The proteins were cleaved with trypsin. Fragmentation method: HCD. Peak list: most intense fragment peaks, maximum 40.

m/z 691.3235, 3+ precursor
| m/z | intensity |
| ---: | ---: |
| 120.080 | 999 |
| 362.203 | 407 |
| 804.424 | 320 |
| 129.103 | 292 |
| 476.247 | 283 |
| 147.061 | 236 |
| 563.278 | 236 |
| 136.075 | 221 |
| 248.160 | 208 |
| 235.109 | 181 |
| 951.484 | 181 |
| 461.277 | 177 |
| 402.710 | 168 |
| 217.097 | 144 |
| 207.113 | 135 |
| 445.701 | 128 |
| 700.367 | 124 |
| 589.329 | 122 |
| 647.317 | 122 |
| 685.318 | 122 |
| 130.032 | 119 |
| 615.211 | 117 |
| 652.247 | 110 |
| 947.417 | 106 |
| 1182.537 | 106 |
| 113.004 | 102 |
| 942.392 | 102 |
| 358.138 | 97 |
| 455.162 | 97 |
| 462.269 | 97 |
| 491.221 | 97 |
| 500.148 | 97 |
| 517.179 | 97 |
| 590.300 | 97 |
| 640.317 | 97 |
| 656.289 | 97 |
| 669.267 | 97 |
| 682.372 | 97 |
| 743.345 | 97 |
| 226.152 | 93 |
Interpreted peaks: 120.080: imm. F; 129.103: y1-H2O+; 207.113: a2+; 217.097: b2-H2O+; 235.109: b2+; 248.160: y2+; 358.138: internal-NNE; 362.203: y3+; 402.710: y7++; 461.277: y4+; 476.247: y8++; 491.221: internal-FSQQ; 563.278: y9++; 589.329: y5+; 647.317: b6+; 685.318: precursor-H2O+++; 700.367: y6-NH3+; 743.345: b7-H2O+; 804.424: y7+; 947.417: b9+; 951.484: y8+; 1182.537: y10+
Proposed peptides: {"FSGQLNNEGC[+71.0371]FSQQVNTK": "90%"}
Modifications: propionamide on C10; Molecular formula: C87H134N26O31S; Theoretical neutral mass: 2070.9429 Da; Error: +2.8 ppm; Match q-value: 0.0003; Stretches of unproven order: F1-S2, G3-N6, N7-E8, S12-Q13, T17-K18